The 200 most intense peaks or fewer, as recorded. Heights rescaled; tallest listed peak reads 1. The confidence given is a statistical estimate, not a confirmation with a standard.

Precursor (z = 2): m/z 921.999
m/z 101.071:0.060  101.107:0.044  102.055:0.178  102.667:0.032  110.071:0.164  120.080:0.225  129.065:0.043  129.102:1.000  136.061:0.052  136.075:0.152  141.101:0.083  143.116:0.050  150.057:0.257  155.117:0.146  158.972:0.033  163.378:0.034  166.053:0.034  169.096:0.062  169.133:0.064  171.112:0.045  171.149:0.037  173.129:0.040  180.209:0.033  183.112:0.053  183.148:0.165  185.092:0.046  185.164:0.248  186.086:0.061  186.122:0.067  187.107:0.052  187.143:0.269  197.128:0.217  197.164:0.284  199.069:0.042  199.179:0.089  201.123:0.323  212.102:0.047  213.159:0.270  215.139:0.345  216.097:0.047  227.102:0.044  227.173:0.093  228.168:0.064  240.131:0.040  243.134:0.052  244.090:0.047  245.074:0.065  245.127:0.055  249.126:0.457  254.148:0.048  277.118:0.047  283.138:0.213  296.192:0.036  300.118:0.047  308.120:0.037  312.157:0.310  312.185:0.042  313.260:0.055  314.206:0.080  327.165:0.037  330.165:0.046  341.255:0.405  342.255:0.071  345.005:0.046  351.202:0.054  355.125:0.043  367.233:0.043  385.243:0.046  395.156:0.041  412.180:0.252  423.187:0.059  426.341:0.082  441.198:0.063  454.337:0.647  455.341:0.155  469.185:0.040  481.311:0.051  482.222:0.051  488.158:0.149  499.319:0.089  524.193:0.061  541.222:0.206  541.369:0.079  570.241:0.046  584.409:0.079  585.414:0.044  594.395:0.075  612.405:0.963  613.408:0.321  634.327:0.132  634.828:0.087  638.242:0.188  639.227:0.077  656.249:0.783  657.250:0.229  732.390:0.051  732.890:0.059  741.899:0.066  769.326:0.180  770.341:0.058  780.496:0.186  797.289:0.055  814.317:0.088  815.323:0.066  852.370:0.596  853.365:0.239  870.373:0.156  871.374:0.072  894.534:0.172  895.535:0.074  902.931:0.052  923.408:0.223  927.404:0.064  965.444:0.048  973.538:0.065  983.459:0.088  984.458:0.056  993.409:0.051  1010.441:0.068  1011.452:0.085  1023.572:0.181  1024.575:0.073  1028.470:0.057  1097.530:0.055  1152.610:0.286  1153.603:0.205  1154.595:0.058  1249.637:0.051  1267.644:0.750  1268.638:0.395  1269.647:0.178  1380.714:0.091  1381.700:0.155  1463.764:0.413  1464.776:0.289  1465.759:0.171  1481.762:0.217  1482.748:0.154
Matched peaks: 150.057 [y1 +M] | 249.126 [y2 +V] | 228.168 [b2 +KV] | 341.255 [b3 +I] | 454.337 [b4 +I] | 541.369 [b5 +S] | 612.405 [b6 +A] | 780.496 [b8 +PA] | 894.534 [b9 +N] | 1023.572 [b10 +E] | 1152.610 [b11 +E] | 1267.644 [b12 +D] | 634.327 [b12(2+)] | 1380.714 [b13 +I] | 1481.762 [b14 +T] | 594.395 [b6-H2O] | 1249.637 [b12-H2O] | 1463.764 [b14-H2O] | 732.390 [b14-H2O(2+)] | 732.890 [b14-NH3(2+)] | 101.107 [a1] | 313.260 [a3] | 426.341 [a4] | 584.409 [a6] | 240.131 [APA internal] | 283.138 [PAN internal] | 314.206 [IIS internal] | 327.165 [SAPA internal] | 330.165 [DIT internal] | 385.243 [IISA internal] | 412.180 [PANE internal] | 488.158 [NEED internal] | 541.222 [PANEE internal] | 656.249 [PANEED internal] | 102.055 [immonium E] | 342.255 [b3 13C] | 455.341 [b4 13C] | 585.414 [a6 13C] | 613.408 [b6 13C] | 634.828 [b12(2+) 13C] | 657.250 [PANEED internal 13C] | 895.535 [b9 13C] | 1024.575 [b10 13C] | 1153.603 [b11 13C] | 1268.638 [b12 13C] | 1269.647 [b12 13C2] | 1464.776 [b14-H2O 13C]
Shortlist:
1) KVIISAPANEEDITIVM (0.99)
Molecular formula: C81H139N19O27S | Bonds covered: 14 of 16 | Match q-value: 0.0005 | From protein: Glyceraldehyde-3-phosphate dehydrogenase 1 (gapA, P09124) | Protein positions: 116-132 | Species: Bacillus subtilis | Measured neutral mass: 1841.983 Da | Stretches of unproven order: K1-V2, P7-A8

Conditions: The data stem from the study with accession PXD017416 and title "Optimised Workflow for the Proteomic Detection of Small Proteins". Species of origin: Bacillus subtilis subsp. subtilis str. 168. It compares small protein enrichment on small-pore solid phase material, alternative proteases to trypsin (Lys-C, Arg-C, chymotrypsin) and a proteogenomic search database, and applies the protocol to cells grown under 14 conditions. Conditions of this sample: strain: 168 trp+; material: cells (intracellular proteins); extract: Lys-C digest; method: Q Exactive, HCD. Protease for the digest: trypsin. Note that fragmentation was by HCD.